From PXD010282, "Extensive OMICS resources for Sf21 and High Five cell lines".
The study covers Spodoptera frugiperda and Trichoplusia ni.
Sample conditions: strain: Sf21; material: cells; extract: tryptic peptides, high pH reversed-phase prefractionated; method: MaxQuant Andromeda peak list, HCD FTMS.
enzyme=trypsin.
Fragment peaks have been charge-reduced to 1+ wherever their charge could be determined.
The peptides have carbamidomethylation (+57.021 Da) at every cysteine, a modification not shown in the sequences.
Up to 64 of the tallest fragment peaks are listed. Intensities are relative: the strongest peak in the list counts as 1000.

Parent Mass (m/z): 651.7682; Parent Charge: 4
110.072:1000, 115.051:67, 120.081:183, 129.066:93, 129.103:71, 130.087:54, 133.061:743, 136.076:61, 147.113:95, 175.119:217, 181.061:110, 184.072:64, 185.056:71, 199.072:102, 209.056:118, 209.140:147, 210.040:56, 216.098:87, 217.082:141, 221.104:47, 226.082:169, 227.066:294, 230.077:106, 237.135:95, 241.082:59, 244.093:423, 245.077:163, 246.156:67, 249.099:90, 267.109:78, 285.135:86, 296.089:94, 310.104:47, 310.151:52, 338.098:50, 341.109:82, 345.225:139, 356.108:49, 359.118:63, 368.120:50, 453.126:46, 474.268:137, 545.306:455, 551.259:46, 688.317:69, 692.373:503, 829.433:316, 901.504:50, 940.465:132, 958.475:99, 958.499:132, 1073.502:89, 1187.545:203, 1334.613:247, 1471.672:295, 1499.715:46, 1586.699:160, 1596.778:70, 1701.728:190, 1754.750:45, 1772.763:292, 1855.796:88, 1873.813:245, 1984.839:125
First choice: DQEDNETADDHFNDEHFAEVAR 98%
Formula: C107H150N32O45
Precursor error: +0.2 ppm
Bond coverage: 17 of 21
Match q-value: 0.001
Observed mass: 2603.044 Da
Fragment assignments: 110.072 [imm. H], 120.081 [imm. F], 175.119 [y1], 216.098 [a2], 217.082 [int. ED-CO], 226.082 [b2-H2O], 227.066 [b2-NH3], 230.077 [int. DN], 244.093 [b2], 245.077 [int. ED], 246.156 [y2], 249.099 [int. EH-H2O], 267.109 [int. EH], 285.135 [int. HF], 341.109 [int. EDN-H2O], 345.225 [y3], 356.108 [b3-NH3], 359.118 [int. EDN], 368.120 [int. DDH], 474.268 [y4], 545.306 [y5], 692.373 [y6], 829.433 [y7], 940.465 [y8-H2O], 958.475 [y8], 1073.502 [y9], 1187.545 [y10], 1334.613 [y11], 1471.672 [y12], 1586.699 [y13], 1701.728 [y14], 1754.750 [y15-H2O], 1772.763 [y15], 1855.796 [y16-H2O], 1873.813 [y16], 1984.839 [y17-H2O]